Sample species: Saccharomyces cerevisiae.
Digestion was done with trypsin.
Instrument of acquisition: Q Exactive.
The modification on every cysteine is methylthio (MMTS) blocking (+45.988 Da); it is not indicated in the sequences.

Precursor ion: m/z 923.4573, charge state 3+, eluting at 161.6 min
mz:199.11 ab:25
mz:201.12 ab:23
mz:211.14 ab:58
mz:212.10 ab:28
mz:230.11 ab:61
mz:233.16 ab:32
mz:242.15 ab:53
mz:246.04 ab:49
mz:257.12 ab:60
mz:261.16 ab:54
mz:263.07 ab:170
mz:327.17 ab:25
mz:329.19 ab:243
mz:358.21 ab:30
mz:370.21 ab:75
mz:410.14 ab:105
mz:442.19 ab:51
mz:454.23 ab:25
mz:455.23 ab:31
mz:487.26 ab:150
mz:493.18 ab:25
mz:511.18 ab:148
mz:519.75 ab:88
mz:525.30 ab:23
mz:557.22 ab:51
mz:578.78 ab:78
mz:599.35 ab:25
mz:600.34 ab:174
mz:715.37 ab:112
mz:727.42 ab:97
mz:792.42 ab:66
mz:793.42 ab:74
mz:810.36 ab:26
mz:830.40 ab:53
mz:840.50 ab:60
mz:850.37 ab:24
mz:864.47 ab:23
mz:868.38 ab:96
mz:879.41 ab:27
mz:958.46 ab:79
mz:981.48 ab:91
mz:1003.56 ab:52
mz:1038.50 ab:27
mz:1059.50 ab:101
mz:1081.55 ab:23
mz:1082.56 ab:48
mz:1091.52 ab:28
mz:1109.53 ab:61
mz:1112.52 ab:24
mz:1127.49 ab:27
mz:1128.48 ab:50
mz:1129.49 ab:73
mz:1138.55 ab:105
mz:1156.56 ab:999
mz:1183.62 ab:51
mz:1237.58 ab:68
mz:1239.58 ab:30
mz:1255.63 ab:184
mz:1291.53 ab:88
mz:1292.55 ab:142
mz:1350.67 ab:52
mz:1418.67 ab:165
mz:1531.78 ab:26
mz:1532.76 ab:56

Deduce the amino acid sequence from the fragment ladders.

From precursor m/z 923.4573 and charge 3+, the neutral mass comes to 2767.350 Da.

y ions in order from the C-terminus, measured from water plus a proton (19.018):
y? 329.19: +310.17 = an unread stretch
y? 487.26: +158.07 = a gap, perhaps A + S, or G + T
y? 600.34: +113.08 = L/I
y? 715.37: +115.03 = D
y? 830.40: +115.03 = D
y? 958.46: +128.06 = Q
y? 1059.50: +101.04 = T
y? 1156.56: +97.06 = P
y? 1255.63: +99.07 = V
y? 1418.67: +163.04 = Y
From the last y ion up to MH+: 1349.69 = an unread stretch

For the b series, read from the N-terminus and start from a proton (1.007):
b2 263.07: +262.06 = a gap, perhaps C(+45.99) + L/I, or D + M(+15.99), or M + M
b3 410.14: +147.07 = F
b4 511.18: +101.04 = T
b? 868.38: +357.20 = an unread stretch
b? 981.48: +113.10 = L/I
b? 1038.50: +57.02 = G
b? 1109.53: +71.03 = A
b? 1237.58: +128.05 = Q
b? 1350.67: +113.09 = L/I

From these steps alone: [gap 262.06]FT[gap 357.20]LGAQLYVPTQDDL[gap 158.07][gap 310.17]. Any L could be I.

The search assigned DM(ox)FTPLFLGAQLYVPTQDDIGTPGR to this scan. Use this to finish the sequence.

DM(ox) accounts for the 262.06 gap (calc. 262.062).
PLF accounts for the 357.20 gap (calc. 357.205).
GT accounts for the 158.07 gap (calc. 158.069).
PGR accounts for the 310.17 gap (calc. 310.175).
Peptide mass: 2767.353 Da (calculated).

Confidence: high
Peak identities: 199.11 [TP internal]; 211.14 [PL internal]; 212.10 [TQ-H2O internal]; 230.11 [TQ internal]; 233.16 [LF-CO internal]; 242.15 [QL internal]; 257.12 [GAQ internal]; 261.16 [LF internal]; 263.07 [b2]; 329.19 [y3]; 358.21 [PLF internal]; 370.21 [LGAQ internal]; 410.14 [b3]; 442.19 [PTQD internal]; 487.26 [y5]; 493.18 [b4-H2O]; 511.18 [b4]; 557.22 [PTQDD internal]; 578.78 [y11++]; 599.35 [PLFLGA internal]; 600.34 [y6]; 715.37 [y7]; 830.40 [y8]; 850.37 [b7-H2O]; 868.38 [b7]; 958.46 [y9]; 981.48 [b8]; 1038.50 [b9]; 1059.50 [y10]; 1091.52 [b10-H2O]; 1109.53 [b10]; 1138.55 [y11-H2O]; 1156.56 [y11]; 1237.58 [b11]; 1255.63 [y12]; 1350.67 [b12]; 1418.67 [y13]; 1531.78 [y14]